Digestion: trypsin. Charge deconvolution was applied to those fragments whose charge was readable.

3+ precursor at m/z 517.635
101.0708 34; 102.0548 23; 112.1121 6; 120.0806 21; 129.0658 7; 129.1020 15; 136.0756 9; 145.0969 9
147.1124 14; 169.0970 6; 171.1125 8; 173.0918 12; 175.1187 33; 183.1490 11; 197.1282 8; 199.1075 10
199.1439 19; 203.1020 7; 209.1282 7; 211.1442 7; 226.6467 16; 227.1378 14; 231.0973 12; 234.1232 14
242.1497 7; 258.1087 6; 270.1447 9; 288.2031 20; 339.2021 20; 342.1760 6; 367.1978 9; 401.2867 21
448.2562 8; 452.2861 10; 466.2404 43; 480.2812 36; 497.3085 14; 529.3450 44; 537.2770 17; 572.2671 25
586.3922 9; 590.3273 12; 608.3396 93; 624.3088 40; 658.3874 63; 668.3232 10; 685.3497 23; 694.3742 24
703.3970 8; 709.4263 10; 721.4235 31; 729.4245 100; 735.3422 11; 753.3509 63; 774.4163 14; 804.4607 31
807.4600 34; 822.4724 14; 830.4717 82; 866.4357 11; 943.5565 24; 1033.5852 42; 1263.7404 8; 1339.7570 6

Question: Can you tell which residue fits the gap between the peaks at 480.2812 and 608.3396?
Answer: With a residue mass of 128.0586, glutamine (Q) matches the gap of 128.0584.

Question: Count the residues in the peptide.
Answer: Length: 14 residues.

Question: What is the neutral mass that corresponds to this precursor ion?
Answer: The value is 1549.883 Da, the product of (m/z − 1.00728) and 3.

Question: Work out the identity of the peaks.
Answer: y1 +R at 175.1187, y2 +L at 288.2031, y3 +I at 401.2867, y4 +Q at 529.3450, y5 +E at 658.3874, y6 +A at 729.4245, y7 +T at 830.4717, y8 +I at 943.5565, b2 +TP at 199.1075, b3 +A at 270.1447, b4 +P at 367.1978, b5 +I at 480.2812, b6 +Q at 608.3396, b7 +I at 721.4235, b8 +T at 822.4724, y11-H2O at 1263.7404, b6-H2O at 590.3273, b8-H2O at 804.4607, a2 at 171.1125, a3 at 242.1497, a4 at 339.2021, a5 at 452.2861, int(TA-CO) at 145.0969, int(PA) at 169.0970, int(TA) at 173.0918, int(PI-CO) at 183.1490, int(PI) at 211.1442, int(EQ) at 258.1087, immonium Q at 101.0708, immonium E at 102.0548

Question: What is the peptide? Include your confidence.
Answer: TPAPIQITAEQILR, confident, 99%

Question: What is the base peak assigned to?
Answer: The signal at m/z 729.4245 is annotated y6: the last 6 residues (AEQILR), charge 1+.

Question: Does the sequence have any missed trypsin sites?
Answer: Count: 0.

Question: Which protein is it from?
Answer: Crooked neck-like protein 1 (LOC104236701, A0A1U7XDP4, Nicotiana sylvestris), residues 32 to 45; it is shared, with other genes numbering 2.

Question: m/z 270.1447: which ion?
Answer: The ion observed at m/z 270.1447 is b3. It represents the first 3 residues (TPA), charge 1+.